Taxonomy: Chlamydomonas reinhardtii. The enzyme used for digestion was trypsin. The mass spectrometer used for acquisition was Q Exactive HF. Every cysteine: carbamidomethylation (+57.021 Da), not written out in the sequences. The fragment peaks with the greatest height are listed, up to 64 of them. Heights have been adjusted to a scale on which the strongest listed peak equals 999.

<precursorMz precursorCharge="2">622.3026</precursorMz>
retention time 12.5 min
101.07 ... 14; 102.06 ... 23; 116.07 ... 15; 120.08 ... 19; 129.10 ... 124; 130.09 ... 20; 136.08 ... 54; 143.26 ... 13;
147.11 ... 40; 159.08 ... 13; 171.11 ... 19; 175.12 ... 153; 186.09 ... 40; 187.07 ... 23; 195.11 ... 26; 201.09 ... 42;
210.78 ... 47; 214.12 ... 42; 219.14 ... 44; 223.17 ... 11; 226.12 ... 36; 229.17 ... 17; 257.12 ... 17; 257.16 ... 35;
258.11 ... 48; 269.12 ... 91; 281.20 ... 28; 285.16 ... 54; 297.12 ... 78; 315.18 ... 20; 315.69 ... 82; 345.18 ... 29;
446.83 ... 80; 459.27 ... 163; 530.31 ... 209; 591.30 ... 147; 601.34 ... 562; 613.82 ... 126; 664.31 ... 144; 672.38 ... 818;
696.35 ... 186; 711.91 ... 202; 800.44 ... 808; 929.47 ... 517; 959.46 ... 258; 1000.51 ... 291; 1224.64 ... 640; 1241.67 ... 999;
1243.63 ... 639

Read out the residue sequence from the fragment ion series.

For precursor m/z 622.3026 and charge 2+: neutral mass 1242.591 Da.

y series read C-terminus first; origin at water plus a proton (19.018):
y1 175.12: +156.10 = R
y ion 459.27: +284.15 = a mass that would fit Q + R
y ion 530.31: +71.04 = A
y ion 601.34: +71.03 = A
y ion 672.38: +71.04 = A
y ion 800.44: +128.06 = Q
y ion 929.47: +129.03 = E
y ion 1000.51: +71.04 = A
From: last y ion; to: whole peptide (MH+); difference: 243.09 = a mass that would fit D + Q, or E + N, or G + W

Partial sequence: (243.09 Da)AEQAAA(284.15 Da)R.

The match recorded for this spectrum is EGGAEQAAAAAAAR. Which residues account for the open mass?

Gap 243.09 -> EGG (243.086)
Gap 284.15 -> AAAA (284.148)
Whole peptide: calculated 1242.595 Da, measured 1242.591.

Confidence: confident, 99%
Peak annotations: y8 at 672.38 | y9 at 800.44 | y7 at 601.34 | y10 at 929.47 | y11 at 1000.51 | y6 at 530.31 | y5 at 459.27 | y1 at 175.12 | b4-H2O at 297.12 | internal AAAA at 285.16 | internal EQ at 258.11 | internal AAA at 214.12 | internal AE at 201.09 | internal GGA at 186.09 | b2 at 187.07 | a1 at 102.06 | Imm-Q at 101.07 | a2 at 159.08